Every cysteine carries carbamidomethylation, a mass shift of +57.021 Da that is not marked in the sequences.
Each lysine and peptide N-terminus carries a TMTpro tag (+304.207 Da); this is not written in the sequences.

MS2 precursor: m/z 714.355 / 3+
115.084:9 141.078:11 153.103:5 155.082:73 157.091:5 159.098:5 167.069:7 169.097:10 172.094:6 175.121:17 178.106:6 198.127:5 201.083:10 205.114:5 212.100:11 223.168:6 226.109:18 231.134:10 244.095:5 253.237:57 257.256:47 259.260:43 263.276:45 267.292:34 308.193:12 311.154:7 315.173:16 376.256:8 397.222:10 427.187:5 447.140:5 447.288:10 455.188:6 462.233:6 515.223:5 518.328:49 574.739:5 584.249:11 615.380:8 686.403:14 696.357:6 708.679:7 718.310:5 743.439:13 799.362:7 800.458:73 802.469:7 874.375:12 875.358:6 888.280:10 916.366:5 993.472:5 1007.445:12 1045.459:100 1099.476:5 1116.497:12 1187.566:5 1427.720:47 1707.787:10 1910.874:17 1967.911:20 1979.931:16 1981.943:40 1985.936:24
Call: AAAPAGGPGAAPGGENEAESR [high]
PTMs: only the fixed ones; Theoretical neutral mass: 2140.0470 Da; Matched intensity: 29%; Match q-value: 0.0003
Peak assignments:
115.084 9 unassigned
141.078 11 unassigned
153.103 5 unassigned
155.082 73 unassigned
157.091 5 unassigned
159.098 5 unassigned
167.069 7 unassigned
169.097 10 unassigned
172.094 6 unassigned
175.121 17 y1
178.106 6 unassigned
198.127 5 unassigned
201.083 10 unassigned
205.114 5 unassigned
212.100 11 unassigned
223.168 6 unassigned
226.109 18 unassigned
231.134 10 unassigned
244.095 5 GGE internal
253.237 57 unassigned
257.256 47 unassigned
259.260 43 unassigned
263.276 45 unassigned
267.292 34 unassigned
308.193 12 unassigned
311.154 7 unassigned
315.173 16 unassigned
376.256 8 b1
397.222 10 unassigned
427.187 5 unassigned
447.140 5 unassigned
447.288 10 b2
455.188 6 PGGEN internal
462.233 6 y4
515.223 5 unassigned
518.328 49 b3
574.739 5 unassigned
584.249 11 unassigned
615.380 8 b4
686.403 14 unassigned
696.357 6 unassigned
708.679 7 p-NH3^3
718.310 5 unassigned
743.439 13 b6
799.362 7 unassigned
800.458 73 b7
802.469 7 unassigned
874.375 12 unassigned
875.358 6 unassigned
888.280 10 unassigned
916.366 5 unassigned
993.472 5 unassigned
1007.445 12 unassigned
1045.459 100 y10
1099.476 5 y11-NH3
1116.497 12 y11
1187.566 5 unassigned
1427.720 47 unassigned
1707.787 10 unassigned
1910.874 17 unassigned
1967.911 20 unassigned
1979.931 16 unassigned
1981.943 40 unassigned
1985.936 24 unassigned

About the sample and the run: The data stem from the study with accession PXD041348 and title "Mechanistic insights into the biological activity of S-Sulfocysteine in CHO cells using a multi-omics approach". The sample analysed here came from Cricetulus griseus. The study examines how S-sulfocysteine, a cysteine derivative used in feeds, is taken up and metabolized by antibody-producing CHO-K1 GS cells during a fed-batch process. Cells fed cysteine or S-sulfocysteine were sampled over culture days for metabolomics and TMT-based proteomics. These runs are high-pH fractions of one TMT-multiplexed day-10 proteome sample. Conditions of this sample: run type: fraction series; strain: CHO-K1 GS; material: cells; extract: tryptic peptides, high pH reversed-phase fraction; fraction: fraction 1. Digestion enzyme: trypsin. Which instrument? timsTOF Pro.